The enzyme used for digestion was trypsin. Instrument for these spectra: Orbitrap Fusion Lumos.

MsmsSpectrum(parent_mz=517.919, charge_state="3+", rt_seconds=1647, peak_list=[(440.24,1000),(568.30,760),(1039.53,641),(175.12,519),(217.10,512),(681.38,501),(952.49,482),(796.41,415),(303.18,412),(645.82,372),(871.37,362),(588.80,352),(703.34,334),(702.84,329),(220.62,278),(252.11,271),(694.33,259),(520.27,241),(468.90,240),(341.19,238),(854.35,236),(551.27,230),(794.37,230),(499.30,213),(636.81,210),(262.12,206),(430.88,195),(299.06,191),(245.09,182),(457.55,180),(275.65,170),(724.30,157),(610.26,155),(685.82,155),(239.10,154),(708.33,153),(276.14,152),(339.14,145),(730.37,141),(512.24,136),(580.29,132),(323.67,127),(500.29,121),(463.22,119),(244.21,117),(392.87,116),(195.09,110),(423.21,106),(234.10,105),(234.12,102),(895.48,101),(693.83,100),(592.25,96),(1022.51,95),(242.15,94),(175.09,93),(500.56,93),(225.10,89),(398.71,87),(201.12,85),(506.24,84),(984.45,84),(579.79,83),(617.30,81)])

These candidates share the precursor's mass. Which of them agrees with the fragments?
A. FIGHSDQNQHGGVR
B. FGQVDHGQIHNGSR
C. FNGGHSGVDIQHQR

C, which is FNGGHSGVDIQHQR. Matched b and y ions stand at 2 for A, 3 for B and 20 for C.

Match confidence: almost certain, 99%
Explained peaks: 175.12 y1 | 195.09 int GH | 220.62 y3^2+ | 225.10 int HS | 234.12 a2 | 242.15 int IQ | 245.09 b2-NH3 | 252.11 int GGH | 262.12 b2 | 276.14 y4-NH3^2+ | 303.18 y2 | 339.14 int GGHS | 341.19 y5^2+ | 398.71 y6^2+ | 423.21 y3-NH3 | 430.88 y12^3+ | 440.24 y3 | 468.90 y13^3+ | 512.24 precursor-NH3^3+ | 520.27 y9^2+ | 551.27 y4-NH3 | 568.30 y4 | 579.79 y10-H2O^2+ | 588.80 y10^2+ | 617.30 y11^2+ | 636.81 y12-H2O^2+ | 645.82 y12^2+ | 681.38 y5 | 693.83 y13-H2O^2+ | 694.33 y13-NH3^2+ | 702.84 y13^2+ | 703.34 y13^2+ isotope | 796.41 y6 | 854.35 b9-NH3 | 871.37 b9 | 895.48 y7 | 952.49 y8 | 984.45 b10 | 1022.51 y9-NH3 | 1039.53 y9